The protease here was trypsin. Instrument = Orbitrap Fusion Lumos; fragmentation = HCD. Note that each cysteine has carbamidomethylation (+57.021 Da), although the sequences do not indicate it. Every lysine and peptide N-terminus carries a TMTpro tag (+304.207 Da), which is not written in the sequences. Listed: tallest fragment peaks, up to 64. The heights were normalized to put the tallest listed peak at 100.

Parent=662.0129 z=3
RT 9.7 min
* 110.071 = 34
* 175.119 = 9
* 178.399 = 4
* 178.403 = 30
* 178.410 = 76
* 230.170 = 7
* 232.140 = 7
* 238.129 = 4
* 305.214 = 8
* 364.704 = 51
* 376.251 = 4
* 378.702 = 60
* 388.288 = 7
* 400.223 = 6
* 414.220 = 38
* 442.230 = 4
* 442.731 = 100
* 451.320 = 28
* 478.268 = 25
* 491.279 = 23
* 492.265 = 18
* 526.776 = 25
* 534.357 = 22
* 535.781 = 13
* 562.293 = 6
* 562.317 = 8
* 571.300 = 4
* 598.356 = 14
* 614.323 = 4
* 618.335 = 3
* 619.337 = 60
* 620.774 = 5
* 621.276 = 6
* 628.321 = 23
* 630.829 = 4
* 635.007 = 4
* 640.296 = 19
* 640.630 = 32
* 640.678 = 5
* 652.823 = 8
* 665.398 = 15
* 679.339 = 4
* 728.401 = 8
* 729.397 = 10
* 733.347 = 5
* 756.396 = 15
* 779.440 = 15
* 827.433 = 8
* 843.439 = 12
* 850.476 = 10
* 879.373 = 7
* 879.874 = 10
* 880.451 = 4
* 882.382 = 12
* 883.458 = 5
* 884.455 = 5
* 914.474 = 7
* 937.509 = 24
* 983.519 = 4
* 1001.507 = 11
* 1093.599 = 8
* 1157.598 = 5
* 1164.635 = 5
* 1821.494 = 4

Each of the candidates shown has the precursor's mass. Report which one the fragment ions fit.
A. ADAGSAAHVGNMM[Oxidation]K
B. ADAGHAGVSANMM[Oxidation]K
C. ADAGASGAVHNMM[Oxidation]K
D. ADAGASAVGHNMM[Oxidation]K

Candidate B. Count of matched b and y ions: 10 for A, 22 for B, 10 for C and 10 for D.

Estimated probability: 0.98
Annotation: 110.071 imm. H, 305.214 whole tag, 376.251 b1, 378.702 b5++, 414.220 b6++, 442.731 b7++, 451.320 y1, 491.279 b2, 492.265 b8++, 526.776 b9-H2O++, 534.357 y2-CH4SO, 535.781 b9++, 562.293 b10-H2O++, 562.317 b3, 571.300 b10++, 598.356 y2, 619.337 b4, 628.321 b11++, 640.678 precursor-CH4SO+++, 665.398 y3-CH4SO, 728.401 a5, 729.397 y3, 756.396 b5, 779.440 y4-CH4SO, 827.433 b6, 843.439 y4, 850.476 y5-CH4SO, 884.455 b7, 914.474 y5, 937.509 y6-CH4SO, 983.519 b8, 1001.507 y6, 1093.599 y8-CH4SO, 1157.598 y8, 1164.635 y9-CH4SO